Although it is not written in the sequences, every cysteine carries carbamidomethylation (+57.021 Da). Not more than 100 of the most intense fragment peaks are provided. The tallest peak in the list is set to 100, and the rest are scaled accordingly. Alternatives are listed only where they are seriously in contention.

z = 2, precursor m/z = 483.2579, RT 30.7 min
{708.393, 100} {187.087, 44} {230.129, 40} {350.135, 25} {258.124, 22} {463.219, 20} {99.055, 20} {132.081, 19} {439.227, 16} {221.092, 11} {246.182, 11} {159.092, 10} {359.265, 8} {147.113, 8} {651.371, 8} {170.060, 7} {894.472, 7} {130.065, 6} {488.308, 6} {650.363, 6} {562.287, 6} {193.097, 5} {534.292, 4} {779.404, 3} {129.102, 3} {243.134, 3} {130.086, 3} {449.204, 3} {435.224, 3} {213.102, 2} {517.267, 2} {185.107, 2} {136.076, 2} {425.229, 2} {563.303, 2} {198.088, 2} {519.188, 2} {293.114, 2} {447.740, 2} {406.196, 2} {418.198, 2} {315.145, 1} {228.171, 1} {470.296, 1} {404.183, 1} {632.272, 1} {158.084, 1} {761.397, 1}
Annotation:
147.113	y1 +K
246.182	y2 +V
359.265	y3 +L
488.308	y4 +E
651.371	y5 +Y
708.393	y6 +G
894.472	y7 +W
447.740	y7^2
258.124	b2 +AW
315.145	b3 +G
129.102	y1-H2O
130.086	y1-NH3
228.171	y2-H2O
470.296	y4-H2O
439.227	y7-NH3^2
230.129	a2
193.097	int(GY-CO)
221.092	int(GY)
243.134	int(EL)
293.114	int(YE)
350.135	int(GYE)
406.196	int(YEL)
463.219	int(GYEL)
136.076	imm. Y
159.092	imm. W
Best match: AWGYELVK 0.99
Intensity explained: 69%; Cleavages seen: 7 of 7; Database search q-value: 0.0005; Species: Ferrimicrobium acidiphilum; Order not fixed by the main ion series: none

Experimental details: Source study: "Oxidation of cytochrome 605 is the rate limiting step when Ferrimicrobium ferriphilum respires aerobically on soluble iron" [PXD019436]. The sample under study is from Ferrimicrobium acidiphilum DSM 19497. Conditions of this sample: strain: DSM 19497; material: cells. Proteins were proteolysed with trypsin. Instrument: Orbitrap Fusion (fragmentation by HCD).